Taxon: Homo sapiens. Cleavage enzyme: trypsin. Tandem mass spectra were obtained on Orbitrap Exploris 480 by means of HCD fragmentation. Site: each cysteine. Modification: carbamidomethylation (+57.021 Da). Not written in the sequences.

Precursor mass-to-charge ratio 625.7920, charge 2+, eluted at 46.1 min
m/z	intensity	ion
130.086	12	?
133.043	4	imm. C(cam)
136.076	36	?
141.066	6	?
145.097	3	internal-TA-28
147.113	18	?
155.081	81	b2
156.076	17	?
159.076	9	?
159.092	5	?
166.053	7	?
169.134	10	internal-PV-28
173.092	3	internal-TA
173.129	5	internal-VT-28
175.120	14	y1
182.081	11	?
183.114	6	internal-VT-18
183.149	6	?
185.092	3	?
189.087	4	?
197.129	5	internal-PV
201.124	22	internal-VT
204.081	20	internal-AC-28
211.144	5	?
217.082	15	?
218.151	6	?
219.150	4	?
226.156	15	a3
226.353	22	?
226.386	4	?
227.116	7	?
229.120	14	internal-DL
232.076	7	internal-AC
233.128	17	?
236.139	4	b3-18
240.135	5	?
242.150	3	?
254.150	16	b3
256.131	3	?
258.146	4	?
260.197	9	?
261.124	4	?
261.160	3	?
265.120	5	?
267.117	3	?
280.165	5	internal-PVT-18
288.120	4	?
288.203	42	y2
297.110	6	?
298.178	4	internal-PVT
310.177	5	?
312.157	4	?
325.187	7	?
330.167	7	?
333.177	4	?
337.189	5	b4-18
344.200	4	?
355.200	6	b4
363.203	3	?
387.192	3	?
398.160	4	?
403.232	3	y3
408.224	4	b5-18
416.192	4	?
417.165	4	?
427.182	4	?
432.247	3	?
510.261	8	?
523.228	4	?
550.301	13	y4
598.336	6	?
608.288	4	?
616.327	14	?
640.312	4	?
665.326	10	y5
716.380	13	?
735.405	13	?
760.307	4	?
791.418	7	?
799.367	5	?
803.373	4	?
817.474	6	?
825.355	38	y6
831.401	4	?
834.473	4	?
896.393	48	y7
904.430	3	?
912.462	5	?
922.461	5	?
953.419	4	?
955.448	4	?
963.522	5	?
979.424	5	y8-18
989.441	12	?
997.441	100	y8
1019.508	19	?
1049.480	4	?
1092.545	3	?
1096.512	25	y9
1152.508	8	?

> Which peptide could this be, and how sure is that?
GPVTACDFDLR
Certainty: probable, 90%

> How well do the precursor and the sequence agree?
-5.3 ppm, based on a calculated m/z of 625.7953.

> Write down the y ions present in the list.
y1, y2, y3, y4, y5, y6, y7, y8 and y9.